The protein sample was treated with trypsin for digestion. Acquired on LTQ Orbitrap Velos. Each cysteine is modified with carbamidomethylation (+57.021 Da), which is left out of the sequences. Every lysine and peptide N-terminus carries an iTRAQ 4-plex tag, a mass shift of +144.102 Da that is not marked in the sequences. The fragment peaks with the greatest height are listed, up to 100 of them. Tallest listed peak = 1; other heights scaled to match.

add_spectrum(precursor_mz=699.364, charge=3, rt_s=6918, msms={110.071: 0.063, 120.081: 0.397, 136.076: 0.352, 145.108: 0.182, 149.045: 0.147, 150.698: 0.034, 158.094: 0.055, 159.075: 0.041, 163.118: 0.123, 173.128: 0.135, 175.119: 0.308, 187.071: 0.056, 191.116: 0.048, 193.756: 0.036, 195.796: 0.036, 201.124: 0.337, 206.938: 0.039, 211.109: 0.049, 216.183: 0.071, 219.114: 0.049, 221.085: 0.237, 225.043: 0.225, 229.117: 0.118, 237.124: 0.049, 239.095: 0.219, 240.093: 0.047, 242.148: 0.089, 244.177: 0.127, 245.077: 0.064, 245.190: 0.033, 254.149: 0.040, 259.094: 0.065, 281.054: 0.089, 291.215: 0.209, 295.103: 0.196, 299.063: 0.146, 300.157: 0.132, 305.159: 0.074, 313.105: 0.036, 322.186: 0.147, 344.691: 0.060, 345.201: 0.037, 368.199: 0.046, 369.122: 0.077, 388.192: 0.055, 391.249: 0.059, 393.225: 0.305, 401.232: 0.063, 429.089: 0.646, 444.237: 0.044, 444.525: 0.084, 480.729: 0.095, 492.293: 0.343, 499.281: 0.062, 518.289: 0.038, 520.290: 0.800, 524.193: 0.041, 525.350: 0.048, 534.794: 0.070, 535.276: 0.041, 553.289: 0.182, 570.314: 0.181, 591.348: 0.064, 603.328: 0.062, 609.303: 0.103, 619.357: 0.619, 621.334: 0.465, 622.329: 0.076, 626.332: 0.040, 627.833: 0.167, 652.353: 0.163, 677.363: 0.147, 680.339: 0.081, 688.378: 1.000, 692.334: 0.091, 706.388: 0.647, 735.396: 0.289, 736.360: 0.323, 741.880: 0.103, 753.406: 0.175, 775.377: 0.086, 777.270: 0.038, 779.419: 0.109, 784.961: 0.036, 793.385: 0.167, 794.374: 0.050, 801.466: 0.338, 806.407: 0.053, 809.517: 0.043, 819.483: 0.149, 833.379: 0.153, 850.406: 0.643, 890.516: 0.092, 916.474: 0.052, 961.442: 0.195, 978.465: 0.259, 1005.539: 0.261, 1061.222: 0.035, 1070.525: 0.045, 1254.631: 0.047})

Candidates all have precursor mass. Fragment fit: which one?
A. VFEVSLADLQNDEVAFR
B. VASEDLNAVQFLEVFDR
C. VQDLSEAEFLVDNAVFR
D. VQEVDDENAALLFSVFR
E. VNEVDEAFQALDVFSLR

Answer: A
Matched fragment ions of the b and y series: 16 for A, 3 for B, 4 for C, 3 for D and 2 for E.

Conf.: confident
Annotated peaks: 688.378 -> b5-H2O, 520.290 -> b3, 706.388 -> b5, 850.406 -> y7, 619.357 -> b4, 621.334 -> y5, 120.081 -> imm F, 492.293 -> y4, 801.466 -> b6-H2O, 201.124 -> int(SL), 736.360 -> y6, 175.119 -> y1, 393.225 -> y3, 1005.539 -> b8, 978.465 -> y8, 961.442 -> y8-NH3, 145.108 -> cleaved tag, 833.379 -> y7-NH3, 819.483 -> b6, 322.186 -> y2, 173.128 -> int(SL-CO), 300.157 -> int(LAD), 244.177 -> b1, 229.117 -> int(EV), 480.729 -> y8-H2O++, 890.516 -> b7, 242.148 -> int(LQ), 305.159 -> y2-NH3, 216.183 -> a1, 245.077 -> int(DE), 603.328 -> y5-H2O, 391.249 -> b2, 187.071 -> int(AD), 158.094 -> y1-NH3, 211.109 -> int(EV-H2O), 219.114 -> int(AF), 191.116 -> int(AF-CO), 159.075 -> int(AD-CO)